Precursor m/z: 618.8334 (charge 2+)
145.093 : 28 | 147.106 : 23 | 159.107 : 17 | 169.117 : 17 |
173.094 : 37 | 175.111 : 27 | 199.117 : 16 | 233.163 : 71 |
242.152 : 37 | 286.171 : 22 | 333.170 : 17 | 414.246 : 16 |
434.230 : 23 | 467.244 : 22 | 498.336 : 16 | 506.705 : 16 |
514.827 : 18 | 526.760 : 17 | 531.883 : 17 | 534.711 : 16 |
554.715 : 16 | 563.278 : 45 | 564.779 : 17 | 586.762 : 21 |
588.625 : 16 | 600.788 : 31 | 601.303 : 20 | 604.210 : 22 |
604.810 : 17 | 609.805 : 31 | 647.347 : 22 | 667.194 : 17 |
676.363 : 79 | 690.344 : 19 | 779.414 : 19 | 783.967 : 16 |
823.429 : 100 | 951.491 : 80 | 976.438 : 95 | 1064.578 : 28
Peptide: TALQFLETASR
Probability correct: 0.99
Modifications: none; Precursor error: +1.0 ppm; Source protein: VHS domain-containing protein (TGME49_216030, S8EWR5); Neutral mass: 1235.652 Da; Residues whose order the peaks leave open: T1-A2, T8-R11
Interpreted peaks:
* 434.230 = y4
* 563.278 = y5
* 676.363 = y6
* 823.429 = y7
* 951.491 = y8
* 1064.578 = y9
* 173.094 = b2
* 286.171 = b3
* 467.244 = y8-H2O++

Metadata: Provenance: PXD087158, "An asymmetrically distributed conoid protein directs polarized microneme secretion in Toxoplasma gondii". Species sampled: Toxoplasma gondii ME49. Conditions of this sample: extract: streptavidin enrichment of biotinylated proteins, in-gel tryptic digest. Proteolysis: trypsin.